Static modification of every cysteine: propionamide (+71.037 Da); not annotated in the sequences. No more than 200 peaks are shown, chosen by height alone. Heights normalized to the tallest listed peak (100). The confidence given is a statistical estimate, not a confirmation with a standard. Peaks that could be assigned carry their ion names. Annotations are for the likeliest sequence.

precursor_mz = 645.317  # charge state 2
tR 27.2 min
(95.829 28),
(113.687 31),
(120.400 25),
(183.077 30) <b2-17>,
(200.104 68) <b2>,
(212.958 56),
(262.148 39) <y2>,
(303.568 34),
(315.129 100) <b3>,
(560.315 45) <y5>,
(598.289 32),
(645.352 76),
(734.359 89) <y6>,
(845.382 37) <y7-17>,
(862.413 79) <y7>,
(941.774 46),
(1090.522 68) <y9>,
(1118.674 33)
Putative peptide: AQDIQCGLQSR
Probability: 99%
Modified residues: only the fixed ones; Elemental formula: C51H88N18O19S; Calculated monoisotopic mass: 1288.6194 Da; Intensity explained: 61%; Bonds covered: 6 of 10; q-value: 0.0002; Source protein: NudC domain-containing protein 2 (NUDCD2, Q32KU8); Protein's organism: Bos taurus; Stretches of unproven order: A1-Q2, G7-Q9, S10-R11

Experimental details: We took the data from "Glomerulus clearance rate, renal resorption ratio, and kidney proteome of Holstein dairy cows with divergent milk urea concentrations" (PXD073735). Sample organism: Bos taurus. Recorded for this sample: strain: German Holstein; material: kidney cortex and medulla; medium: total mixed ration, 15% crude protein. Cleavage enzyme: trypsin. The experiment used Q Exactive HF as its mass spectrometer.